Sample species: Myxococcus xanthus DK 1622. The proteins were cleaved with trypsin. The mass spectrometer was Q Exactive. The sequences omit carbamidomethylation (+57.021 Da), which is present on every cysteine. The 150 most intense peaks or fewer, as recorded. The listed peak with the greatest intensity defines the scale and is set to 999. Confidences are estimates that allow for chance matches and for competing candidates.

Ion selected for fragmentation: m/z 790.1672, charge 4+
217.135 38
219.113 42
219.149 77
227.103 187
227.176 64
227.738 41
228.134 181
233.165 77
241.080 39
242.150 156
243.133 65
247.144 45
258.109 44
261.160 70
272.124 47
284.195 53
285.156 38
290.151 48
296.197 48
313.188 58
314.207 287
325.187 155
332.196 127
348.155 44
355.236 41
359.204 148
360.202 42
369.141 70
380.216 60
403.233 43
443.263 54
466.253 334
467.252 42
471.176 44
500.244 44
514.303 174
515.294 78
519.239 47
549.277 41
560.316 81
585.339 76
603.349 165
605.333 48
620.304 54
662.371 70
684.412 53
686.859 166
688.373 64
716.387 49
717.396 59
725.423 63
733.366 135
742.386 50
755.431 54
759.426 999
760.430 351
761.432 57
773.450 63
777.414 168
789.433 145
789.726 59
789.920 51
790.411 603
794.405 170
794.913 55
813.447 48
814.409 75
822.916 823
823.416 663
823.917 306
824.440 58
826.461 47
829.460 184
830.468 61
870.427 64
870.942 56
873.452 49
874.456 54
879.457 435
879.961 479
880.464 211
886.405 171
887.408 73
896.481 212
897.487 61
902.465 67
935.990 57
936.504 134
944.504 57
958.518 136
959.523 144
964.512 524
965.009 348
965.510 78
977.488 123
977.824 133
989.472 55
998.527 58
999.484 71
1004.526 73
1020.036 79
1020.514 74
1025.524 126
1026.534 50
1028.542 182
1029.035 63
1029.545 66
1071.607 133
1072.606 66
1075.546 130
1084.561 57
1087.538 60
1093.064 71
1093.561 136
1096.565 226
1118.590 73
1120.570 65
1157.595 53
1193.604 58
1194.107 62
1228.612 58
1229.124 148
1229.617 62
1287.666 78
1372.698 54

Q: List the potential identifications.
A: SILFAAVAAEEQGLLGSQYLAEHPPVPHGR
How sure: 99%

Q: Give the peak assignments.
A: 219.113 is int. FA; 227.176 is int. IL; 233.165 is int. LF-CO; 242.150 is int. AAV; 258.109 is int. EQ; 261.160 is int. LF; 272.124 is int. AAE; 290.151 is int. FAA; 296.197 is b3-H2O; 313.188 is int. AAVA; 314.207 is b3; 332.196 is int. LFA; 380.216 is y7^2+; 403.233 is int. LFAA; 443.263 is b4-H2O; 466.253 is y4; 467.252 is y4 13C; 514.303 is b5-H2O; 585.339 is b6-H2O; 603.349 is b6; 605.333 is y11^2+; 662.371 is y6; 684.412 is b7-H2O; 686.859 is y12^2+; 759.426 is y7; 760.430 is y7 13C; 761.432 is y7 13C2; 773.450 is b8; 794.405 is y14^2+; 794.913 is y14^2+ 13C; 814.409 is y15-NH3^2+; 822.916 is y15^2+; 823.416 is y15^2+ 13C; 823.917 is y15^2+ 13C2; 870.942 is y16-NH3^2+; 879.457 is y16^2+; 879.961 is y16^2+ 13C; 880.464 is y16^2+ 13C2; 896.481 is y8; 897.487 is y8 13C; 935.990 is y17^2+; 964.512 is y18^2+; 965.009 is y18^2+ 13C; 965.510 is y18^2+ 13C2; 1020.036 is y19-NH3^2+; 1025.524 is y9; 1026.534 is y9 13C; 1028.542 is y19^2+; 1029.035 is y19^2+ 13C; 1029.545 is y19^2+ 13C2; 1084.561 is b11-H2O; 1093.064 is y20^2+; 1093.561 is y20^2+ 13C; 1096.565 is y10; 1157.595 is y21^2+; 1228.612 is y23^2+; 1229.124 is y23^2+ 13C; 1229.617 is y23^2+ 13C2; 1287.666 is b13; 1372.698 is y12
Likely interfering peptide: IVAFEGPVAGGTELSLADVIAQGR/3 at m/z 790.76, with 284.195 is b3; 360.202 is y3; 813.447 is b8; 998.527 is b11